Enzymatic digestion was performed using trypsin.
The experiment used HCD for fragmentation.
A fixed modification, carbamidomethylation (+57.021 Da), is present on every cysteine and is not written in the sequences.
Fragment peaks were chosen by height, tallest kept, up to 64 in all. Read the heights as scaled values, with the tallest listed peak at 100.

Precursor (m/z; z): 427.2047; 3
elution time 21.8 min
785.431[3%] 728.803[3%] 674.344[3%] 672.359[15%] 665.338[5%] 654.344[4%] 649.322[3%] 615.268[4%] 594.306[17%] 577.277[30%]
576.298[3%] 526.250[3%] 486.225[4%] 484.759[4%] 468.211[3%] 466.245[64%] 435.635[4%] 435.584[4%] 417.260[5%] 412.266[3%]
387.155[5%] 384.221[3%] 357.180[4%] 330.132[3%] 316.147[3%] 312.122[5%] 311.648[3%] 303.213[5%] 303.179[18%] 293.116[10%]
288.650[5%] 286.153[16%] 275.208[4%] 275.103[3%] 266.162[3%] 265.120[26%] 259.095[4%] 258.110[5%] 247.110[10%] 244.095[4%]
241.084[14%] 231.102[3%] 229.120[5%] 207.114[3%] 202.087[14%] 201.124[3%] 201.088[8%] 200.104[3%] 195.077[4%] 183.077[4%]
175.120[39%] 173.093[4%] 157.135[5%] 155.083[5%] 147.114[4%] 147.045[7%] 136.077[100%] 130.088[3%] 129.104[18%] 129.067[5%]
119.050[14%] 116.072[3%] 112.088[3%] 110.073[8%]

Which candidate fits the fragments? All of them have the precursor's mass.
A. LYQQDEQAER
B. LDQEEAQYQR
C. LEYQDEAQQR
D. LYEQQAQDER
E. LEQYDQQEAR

Answer: B
Totals of matched b and y ions: 1 for A, 10 for B, 2 for C, 1 for D and 1 for E.

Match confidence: confident, 99%
Peak annotations:
112.088: Imm-R-NH3
136.077: Imm-Y
173.093: EA-CO internal
175.120: y1+
183.077: EA-H2O internal
200.104: AQ internal
201.088: EA internal
201.124: a2+
229.120: b2+
231.102: EE-CO internal
241.084: EE-H2O internal
244.095: DQ internal
258.110: QE internal
259.095: EE internal
286.153: y2-NH3+
303.179: y2+
312.122: EEA-H2O internal
330.132: EEA internal
357.180: b3+
387.155: QEE internal
466.245: y3+
468.211: b4-H2O+
486.225: b4+
526.250: y8++
576.298: y4-H2O+
577.277: y4-NH3+
594.306: y4+
615.268: b5+
665.338: y5+